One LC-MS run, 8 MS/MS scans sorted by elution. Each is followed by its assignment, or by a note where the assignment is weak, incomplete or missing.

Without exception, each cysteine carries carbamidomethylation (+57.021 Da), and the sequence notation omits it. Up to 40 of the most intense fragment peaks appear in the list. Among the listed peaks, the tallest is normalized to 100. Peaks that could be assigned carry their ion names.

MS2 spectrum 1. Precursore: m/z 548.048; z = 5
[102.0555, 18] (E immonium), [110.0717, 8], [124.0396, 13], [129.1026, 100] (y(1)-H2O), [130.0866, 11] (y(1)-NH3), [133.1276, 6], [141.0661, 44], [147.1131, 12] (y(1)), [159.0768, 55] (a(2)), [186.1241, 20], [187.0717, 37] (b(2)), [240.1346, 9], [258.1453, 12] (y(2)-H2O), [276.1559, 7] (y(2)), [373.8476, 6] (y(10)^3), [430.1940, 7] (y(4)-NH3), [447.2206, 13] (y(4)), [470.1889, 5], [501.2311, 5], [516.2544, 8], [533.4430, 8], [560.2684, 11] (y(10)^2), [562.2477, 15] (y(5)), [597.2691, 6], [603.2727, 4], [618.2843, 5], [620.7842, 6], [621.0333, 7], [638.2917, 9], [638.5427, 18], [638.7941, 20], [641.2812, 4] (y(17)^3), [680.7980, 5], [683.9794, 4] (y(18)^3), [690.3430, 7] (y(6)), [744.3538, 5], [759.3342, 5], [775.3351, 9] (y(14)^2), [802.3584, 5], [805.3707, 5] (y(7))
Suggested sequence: GEAGKEDKDEKGEEDGKEDKN[Deamidated]GNEK
Match confidence: very likely, 90%
Cleavages seen: 11 of 24
Source protein: High mobility group nucleosome-binding domain-containing protein 5 (HMGN5, P82970)
Protein positions: 142-166

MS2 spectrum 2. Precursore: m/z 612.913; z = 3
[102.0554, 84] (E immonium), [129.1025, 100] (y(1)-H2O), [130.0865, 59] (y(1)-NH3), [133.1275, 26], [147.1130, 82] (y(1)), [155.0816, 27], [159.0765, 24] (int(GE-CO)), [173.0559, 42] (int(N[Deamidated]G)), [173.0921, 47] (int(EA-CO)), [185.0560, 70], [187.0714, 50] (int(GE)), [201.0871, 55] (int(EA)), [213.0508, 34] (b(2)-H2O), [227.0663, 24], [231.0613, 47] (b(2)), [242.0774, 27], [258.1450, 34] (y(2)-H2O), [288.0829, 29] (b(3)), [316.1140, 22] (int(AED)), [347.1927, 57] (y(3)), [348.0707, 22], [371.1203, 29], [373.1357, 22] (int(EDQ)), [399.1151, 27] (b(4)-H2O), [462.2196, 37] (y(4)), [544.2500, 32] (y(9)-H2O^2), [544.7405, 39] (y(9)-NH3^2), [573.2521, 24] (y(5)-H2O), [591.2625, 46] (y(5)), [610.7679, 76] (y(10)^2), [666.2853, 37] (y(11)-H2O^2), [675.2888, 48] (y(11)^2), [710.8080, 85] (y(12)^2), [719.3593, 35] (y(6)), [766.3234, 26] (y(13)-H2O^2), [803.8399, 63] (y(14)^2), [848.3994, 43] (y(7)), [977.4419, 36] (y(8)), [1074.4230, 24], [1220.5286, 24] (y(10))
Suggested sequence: DN[Deamidated]GEAEDQEEKEDAEK
Match confidence: near certain, 99%
Cleavages seen: 12 of 15
Source protein: SRSF protein kinase 2 (SRPK2, P78362)
Protein positions: 341-356

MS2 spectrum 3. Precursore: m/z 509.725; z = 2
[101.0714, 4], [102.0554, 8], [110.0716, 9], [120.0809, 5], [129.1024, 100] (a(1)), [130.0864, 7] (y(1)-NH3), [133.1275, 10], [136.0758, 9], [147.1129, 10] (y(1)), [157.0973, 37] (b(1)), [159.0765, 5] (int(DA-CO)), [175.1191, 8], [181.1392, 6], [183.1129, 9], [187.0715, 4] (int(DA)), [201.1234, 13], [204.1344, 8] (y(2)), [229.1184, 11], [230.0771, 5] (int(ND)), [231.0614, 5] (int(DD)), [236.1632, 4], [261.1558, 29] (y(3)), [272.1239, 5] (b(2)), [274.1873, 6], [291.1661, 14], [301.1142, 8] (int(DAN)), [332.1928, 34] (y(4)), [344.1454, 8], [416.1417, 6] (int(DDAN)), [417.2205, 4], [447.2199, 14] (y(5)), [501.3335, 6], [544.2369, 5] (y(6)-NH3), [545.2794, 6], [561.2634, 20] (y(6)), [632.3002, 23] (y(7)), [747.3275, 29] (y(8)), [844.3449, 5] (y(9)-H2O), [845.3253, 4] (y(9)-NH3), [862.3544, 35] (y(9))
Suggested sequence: [Carbamyl]-LDDANDAGGK
Match confidence: near certain, 99%
Cleavages seen: 9 of 9
Source protein: DNA topoisomerase 2-beta (TOP2B, Q02880)
Protein positions: 462-471

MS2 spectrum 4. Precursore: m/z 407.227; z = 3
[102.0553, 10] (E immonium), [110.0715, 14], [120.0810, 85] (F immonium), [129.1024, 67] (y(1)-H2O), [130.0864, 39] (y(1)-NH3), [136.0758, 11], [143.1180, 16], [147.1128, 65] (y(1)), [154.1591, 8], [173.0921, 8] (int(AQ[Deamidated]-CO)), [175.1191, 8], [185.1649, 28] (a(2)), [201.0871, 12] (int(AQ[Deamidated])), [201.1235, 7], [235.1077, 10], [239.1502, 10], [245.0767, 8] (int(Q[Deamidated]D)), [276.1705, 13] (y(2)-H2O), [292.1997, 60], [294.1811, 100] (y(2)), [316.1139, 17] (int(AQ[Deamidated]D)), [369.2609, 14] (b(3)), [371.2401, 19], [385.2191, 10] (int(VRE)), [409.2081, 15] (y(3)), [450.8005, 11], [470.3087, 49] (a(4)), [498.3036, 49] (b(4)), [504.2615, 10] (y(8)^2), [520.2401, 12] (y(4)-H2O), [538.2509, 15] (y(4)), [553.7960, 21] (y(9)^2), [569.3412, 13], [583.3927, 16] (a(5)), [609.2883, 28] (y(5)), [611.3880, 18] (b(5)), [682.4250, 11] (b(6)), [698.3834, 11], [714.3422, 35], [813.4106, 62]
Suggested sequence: LVREIAQ[Deamidated]DFK
Match confidence: near certain, 99%
Cleavages seen: 9 of 9

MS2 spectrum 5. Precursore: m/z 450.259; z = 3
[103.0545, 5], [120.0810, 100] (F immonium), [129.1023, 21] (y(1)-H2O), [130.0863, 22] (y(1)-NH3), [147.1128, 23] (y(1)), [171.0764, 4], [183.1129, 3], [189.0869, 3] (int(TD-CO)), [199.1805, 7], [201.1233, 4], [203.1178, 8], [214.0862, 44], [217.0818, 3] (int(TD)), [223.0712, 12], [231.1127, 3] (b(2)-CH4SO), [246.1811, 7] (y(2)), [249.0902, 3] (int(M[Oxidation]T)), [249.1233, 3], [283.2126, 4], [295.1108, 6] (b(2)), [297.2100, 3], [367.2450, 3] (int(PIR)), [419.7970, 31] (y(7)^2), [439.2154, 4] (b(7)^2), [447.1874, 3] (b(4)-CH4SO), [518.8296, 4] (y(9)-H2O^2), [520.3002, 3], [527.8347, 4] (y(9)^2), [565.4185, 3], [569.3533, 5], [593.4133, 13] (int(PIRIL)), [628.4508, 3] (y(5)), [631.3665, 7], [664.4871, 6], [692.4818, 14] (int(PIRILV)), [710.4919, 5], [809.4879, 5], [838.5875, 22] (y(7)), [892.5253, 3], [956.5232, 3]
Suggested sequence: FM[Oxidation]TDPIRILVK
Match confidence: near certain, 99%
Cleavages seen: 6 of 10
Source protein: Eukaryotic initiation factor 4A-III (EIF4A3, P38919)
Protein positions: 232-242

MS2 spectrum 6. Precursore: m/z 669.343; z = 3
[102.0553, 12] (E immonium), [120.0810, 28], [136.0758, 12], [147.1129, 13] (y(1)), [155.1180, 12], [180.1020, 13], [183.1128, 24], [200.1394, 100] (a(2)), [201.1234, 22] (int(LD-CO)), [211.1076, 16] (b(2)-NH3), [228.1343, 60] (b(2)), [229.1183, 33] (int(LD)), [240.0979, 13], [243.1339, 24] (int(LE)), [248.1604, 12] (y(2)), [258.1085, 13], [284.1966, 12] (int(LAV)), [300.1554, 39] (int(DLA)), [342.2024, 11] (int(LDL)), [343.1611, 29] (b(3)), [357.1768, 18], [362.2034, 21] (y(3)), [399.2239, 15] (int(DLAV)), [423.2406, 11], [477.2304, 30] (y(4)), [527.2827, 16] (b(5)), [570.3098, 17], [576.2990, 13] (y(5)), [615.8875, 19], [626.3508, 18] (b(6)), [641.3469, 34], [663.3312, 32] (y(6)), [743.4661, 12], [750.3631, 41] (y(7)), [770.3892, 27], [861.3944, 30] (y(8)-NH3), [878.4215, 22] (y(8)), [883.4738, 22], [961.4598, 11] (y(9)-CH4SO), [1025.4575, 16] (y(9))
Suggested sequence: NLDLAVLELM[Oxidation]QSSVDNTK
Match confidence: near certain, 99%
Cleavages seen: 13 of 17
Source protein: DNA-dependent protein kinase catalytic subunit (PRKDC, P78527)
Protein positions: 1574-1591

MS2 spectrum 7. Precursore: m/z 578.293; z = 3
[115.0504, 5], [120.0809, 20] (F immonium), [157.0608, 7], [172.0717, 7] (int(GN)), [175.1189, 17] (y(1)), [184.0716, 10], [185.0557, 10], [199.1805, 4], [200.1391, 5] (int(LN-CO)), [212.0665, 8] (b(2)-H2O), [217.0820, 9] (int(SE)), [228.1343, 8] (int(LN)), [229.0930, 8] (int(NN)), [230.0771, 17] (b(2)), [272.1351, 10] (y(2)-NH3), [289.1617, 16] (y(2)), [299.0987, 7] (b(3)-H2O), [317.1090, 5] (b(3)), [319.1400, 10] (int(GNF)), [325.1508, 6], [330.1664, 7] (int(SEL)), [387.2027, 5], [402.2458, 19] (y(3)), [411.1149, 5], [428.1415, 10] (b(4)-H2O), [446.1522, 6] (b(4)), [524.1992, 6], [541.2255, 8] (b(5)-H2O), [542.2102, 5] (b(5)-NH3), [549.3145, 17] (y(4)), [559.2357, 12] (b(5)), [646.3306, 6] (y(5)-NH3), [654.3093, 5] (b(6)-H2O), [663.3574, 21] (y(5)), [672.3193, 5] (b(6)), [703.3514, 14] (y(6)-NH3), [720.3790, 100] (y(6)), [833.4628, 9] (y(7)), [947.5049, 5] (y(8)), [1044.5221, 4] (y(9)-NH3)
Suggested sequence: N[Deamidated]NSELLNNLGNFINR
Match confidence: toss-up, 50%
Lower-ranked matches: NN[Deamidated]SELLNNLGNFINR - toss-up, 50%
Source protein: Methionine--tRNA ligase, cytoplasmic (MARS1, P56192)
Protein positions: 642-656

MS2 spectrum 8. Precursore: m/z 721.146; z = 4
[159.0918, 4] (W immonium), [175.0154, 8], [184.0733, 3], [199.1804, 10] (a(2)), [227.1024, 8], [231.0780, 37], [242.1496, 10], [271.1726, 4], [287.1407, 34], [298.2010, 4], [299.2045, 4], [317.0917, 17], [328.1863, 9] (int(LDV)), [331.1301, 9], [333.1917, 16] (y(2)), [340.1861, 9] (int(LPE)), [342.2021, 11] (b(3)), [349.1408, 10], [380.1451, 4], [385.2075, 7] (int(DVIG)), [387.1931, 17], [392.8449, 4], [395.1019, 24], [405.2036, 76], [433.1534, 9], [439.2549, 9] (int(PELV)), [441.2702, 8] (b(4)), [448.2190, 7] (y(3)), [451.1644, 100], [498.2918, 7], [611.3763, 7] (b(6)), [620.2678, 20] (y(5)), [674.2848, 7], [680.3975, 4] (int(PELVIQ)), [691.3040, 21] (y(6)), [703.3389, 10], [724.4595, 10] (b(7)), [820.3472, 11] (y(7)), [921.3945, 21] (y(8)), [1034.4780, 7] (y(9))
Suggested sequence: LLDVIGLPELVIQLATSAITEAGDDWK via the M+1 peak
Match confidence: very likely, 90%
Cleavages seen: 11 of 26
Source protein: Nuclear pore complex protein Nup160 (NUP160, Q12769)
Protein positions: 969-995

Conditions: Derived from Homo sapiens. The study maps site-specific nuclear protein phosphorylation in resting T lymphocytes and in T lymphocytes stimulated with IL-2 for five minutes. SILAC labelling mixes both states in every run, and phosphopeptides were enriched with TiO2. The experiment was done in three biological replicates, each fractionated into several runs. Recorded for this sample: material: T lymphocyte nuclei; extract: TiO2 phosphopeptide enrichment; silac mix: resting vs IL-2 stimulated 5 min. The digesting enzyme was trypsin. Peptides were fragmented with HCD.